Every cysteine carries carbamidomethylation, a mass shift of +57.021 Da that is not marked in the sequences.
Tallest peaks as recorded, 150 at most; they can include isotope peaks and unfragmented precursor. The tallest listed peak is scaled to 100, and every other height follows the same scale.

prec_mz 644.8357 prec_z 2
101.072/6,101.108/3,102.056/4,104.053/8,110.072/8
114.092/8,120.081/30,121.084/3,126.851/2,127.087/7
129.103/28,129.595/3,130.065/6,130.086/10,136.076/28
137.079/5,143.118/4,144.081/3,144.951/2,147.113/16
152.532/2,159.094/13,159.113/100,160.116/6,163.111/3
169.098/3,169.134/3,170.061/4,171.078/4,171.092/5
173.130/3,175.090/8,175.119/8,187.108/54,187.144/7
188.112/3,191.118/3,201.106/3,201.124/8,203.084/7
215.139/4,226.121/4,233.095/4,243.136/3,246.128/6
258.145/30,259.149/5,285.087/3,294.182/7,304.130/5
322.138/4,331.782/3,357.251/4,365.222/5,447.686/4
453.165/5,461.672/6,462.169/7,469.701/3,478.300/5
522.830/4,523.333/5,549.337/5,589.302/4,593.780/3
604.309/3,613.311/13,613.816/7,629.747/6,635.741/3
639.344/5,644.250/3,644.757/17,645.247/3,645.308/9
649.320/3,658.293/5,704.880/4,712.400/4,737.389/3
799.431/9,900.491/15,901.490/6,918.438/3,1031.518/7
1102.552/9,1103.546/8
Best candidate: SVAMTSYALAFK
Confidence: 99%
Mods: none
Molecular formula: C59H93N13O17S
Share of listed intensity explained: 62%
Neutral mass: 1287.657 Da
Peptide ends: one end was not made by the enzyme
Residues the ladder does not order: S1-V2
Labelled peaks: 159.113: a(2) | 187.108: b(2) | 258.145: b(3) | 120.081: imm F | 129.103: y(1)-H2O | 136.076: imm Y | 147.113: y(1) | 900.491: y(8) | 130.086: y(1)-NH3 | 1102.552: y(10) | 799.431: y(7) | 1103.546: y(10) iso1 | 104.053: imm M | 175.090: int. AM-CO | 1031.518: y(9) | 294.182: y(2) | 203.084: int. AM | 160.116: a(2) iso1 | 901.490: y(8) iso1 | 259.149: b(3) iso1 | 365.222: y(3) | 549.337: y(5) | 137.079: imm Y iso1 | 304.130: int. AMT | 478.300: y(4) | 233.095: int. MT | 322.138: int. SYA | 712.400: y(6) | 101.108: imm K | 188.112: b(2) iso1 | 169.098: b(2)-H2O | 121.084: imm F iso1

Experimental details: The analysed material came from Salmo salar. Sample conditions: material: blood serum. The protease here was trypsin. Instrument and fragmentation method: Q Exactive, HCD.